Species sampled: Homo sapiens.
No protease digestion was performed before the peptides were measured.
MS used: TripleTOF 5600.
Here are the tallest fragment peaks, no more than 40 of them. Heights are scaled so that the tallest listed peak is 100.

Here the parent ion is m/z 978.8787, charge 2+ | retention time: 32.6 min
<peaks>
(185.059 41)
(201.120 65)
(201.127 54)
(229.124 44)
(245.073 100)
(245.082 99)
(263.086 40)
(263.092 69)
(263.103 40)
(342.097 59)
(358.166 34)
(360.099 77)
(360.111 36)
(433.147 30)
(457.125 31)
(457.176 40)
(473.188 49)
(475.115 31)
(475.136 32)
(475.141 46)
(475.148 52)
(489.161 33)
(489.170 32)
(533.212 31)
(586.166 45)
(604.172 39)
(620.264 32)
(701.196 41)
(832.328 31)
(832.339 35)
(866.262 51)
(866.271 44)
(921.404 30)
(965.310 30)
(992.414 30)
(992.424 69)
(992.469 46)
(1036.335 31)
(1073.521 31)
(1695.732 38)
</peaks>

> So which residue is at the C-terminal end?
That is glutamate (E).

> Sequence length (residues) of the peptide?
Number of residues: 17.

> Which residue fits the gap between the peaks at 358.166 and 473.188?
The gap equals 115.022 and corresponds to aspartate (D), which has a residue mass of 115.027.

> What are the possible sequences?
DLEDFTEAAVDEDDEDE [0.99]

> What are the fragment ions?
y2 = 263.086, y7 = 866.262, y8 = 965.310, y9 = 1036.335, b2 = 229.124, b3 = 358.166, b4 = 473.188, b5 = 620.264, b8 = 921.404, b9 = 992.424, y2-H2O = 245.073, y4-H2O = 489.161, y5-H2O = 604.172, b7-H2O = 832.339, b10-H2O = 1073.521, a2 = 201.120, internal DED-H2O = 342.097, internal DED = 360.111, internal DEDD = 475.136